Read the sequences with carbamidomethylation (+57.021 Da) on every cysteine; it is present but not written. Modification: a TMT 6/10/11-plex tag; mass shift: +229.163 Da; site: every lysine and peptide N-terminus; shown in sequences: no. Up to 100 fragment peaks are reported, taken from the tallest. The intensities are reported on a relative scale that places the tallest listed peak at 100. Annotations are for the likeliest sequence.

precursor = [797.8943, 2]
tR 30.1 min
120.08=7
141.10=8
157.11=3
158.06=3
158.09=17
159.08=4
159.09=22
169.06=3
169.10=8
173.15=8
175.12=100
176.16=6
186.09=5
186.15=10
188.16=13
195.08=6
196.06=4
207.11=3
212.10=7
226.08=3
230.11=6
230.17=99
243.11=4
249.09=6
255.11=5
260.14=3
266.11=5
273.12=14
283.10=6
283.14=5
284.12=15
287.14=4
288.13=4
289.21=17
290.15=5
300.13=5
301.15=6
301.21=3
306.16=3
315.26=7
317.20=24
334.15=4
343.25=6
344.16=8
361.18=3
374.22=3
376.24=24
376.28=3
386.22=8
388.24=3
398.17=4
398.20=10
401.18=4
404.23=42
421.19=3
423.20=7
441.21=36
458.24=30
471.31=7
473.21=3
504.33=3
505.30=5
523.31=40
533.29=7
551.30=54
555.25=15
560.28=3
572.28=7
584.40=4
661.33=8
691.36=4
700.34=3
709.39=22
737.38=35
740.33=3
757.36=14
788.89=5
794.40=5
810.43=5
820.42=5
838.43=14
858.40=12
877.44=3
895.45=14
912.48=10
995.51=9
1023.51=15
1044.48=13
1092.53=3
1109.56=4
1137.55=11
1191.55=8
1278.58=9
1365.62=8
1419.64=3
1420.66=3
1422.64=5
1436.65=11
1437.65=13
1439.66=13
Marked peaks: 175.12 is y1+ +R | 290.15 is y2+ +D | 361.18 is y3+ +A | 458.24 is y4+ +P | 572.28 is y5+ +N | 700.34 is y6+ +Q | 757.36 is y7+ +G | 858.40 is y8+ +T | 1044.48 is y9+ +W | 1191.55 is y10+ +F | 1278.58 is y11+ +S | 317.20 is b1+ +S | 404.23 is b2+ +S | 551.30 is b3+ +F | 737.38 is b4+ +W | 838.43 is b5+ +T | 895.45 is b6+ +G | 1023.51 is b7+ +Q | 1137.55 is b8+ +N | 1420.66 is b11+ +PAD | 157.11 is y1-H2O+ | 158.09 is y1-NH3+ | 273.12 is y2-NH3+ | 344.16 is y3-NH3+ | 441.21 is y4-NH3+ | 555.25 is y5-NH3+ | 740.33 is y7-NH3+ | 386.22 is b2-H2O+ | 533.29 is b3-H2O+ | 820.42 is b5-H2O+ | 877.44 is b6-H2O+ | 289.21 is a1+ | 376.24 is a2+ | 523.31 is a3+ | 709.39 is a4+ | 810.43 is a5+ | 995.51 is a7+ | 1109.56 is a8+ | 788.89 is precursor-H2O++ | 141.10 is int. PA-CO | 159.08 is int. TG | 169.10 is int. PA | 186.09 is int. GQ | 212.10 is int. NP | 243.11 is int. QN | 260.14 is int. WT-CO | 283.14 is int. NPA | 284.12 is int. PAD | 287.14 is int. TGQ | 288.13 is int. WT | 300.13 is int. GQN | 306.16 is int. FW-CO | 334.15 is int. FW | 398.17 is int. NPAD | 401.18 is int. TGQN | 421.19 is int. SFW | 473.21 is int. WTGQ | 120.08 is imm(F) | 159.09 is imm(W) | 230.17 is tag ion
Call: SSFWTGQNPADR
Certainty: 0.99
Theoretical neutral mass: 1593.7739 Da | Precursor mass error: +0.1 ppm | Explained intensity: 78% | Cleavages seen: 11 of 11 | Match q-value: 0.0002 | Protein match: ATP-binding cassette, subfamily A (ABC1), member 8a (Abca8a, D3ZCF8) | Residues: 446-457

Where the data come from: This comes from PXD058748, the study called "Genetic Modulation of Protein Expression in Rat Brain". This one is from Rattus norvegicus. Sample details: material: whole brain. The digesting enzyme was trypsin. Instrument: Orbitrap Fusion, HCD.